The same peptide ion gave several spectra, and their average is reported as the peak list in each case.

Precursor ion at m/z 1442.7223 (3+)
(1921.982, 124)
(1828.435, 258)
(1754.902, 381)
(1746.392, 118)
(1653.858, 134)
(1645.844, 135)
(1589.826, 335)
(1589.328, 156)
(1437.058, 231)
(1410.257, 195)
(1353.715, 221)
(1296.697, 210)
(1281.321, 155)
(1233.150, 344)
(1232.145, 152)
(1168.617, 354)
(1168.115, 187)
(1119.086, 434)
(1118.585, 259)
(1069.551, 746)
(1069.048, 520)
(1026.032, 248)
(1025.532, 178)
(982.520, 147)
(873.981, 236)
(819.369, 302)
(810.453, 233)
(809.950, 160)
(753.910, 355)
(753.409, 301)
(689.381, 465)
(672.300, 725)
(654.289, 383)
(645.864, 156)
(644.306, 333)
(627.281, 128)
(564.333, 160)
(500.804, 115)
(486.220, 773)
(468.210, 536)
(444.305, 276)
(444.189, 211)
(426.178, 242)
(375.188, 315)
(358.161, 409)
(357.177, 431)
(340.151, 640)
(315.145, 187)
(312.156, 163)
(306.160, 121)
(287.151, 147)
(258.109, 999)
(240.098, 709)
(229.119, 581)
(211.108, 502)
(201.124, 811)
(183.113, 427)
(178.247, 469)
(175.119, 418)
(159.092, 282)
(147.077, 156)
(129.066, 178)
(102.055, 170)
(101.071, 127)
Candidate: EVEQWFTTQTEELNKQVVSSSEQLQSYQAEIIELRR, 99%
Theoretical neutral mass: 4325.1452 Da
Source protein: Keratin, type I cuticular Ha1 (KRT31, Q15323)
Position in protein: 242-277
Species: Homo sapiens
Stretches of unproven order: E1-V2, T7-Q9, T10-K15, S20-E22, Q28-E33, L34-R35
Ion assignments: 258.109 int(EQ); 201.124 a2; 486.220 b4; 1069.551 y18++ iso1; 672.300 b5; 240.098 int(EQ-H2O); 340.151 b3-H2O; 229.119 b2; 468.210 b4-H2O; 1069.048 y18++; 211.108 b2-H2O; 689.381 y11++; 1119.086 y19++ iso1; 357.177 int(VEQ); 175.119 y1; 358.161 b3; 654.289 b5-H2O; 753.910 y12++ iso1; 1168.617 y20++ iso1; 1589.826 y27++ iso1; 644.306 a5; 819.369 b6; 753.409 y12++; 159.092 Imm-W; 444.305 y3; 1118.585 y19++; 1026.032 y17++ iso1; 426.178 int(EQW-H2O); 873.981 y14++; 810.453 y13++ iso1; 1437.058 precursor-NH3+++; 444.189 int(EQW); 315.145 int(QW); 1168.115 y20++; 1025.532 y17++; 102.055 a1; 564.333 y9++; 809.950 y13++; 645.864 y10++; 1589.328 y27++; 1232.145 y21++; 287.151 int(QW-CO); 101.071 Imm-Q

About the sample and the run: The origin of the sample is Homo sapiens. The spectra were recorded with HCD fragmentation.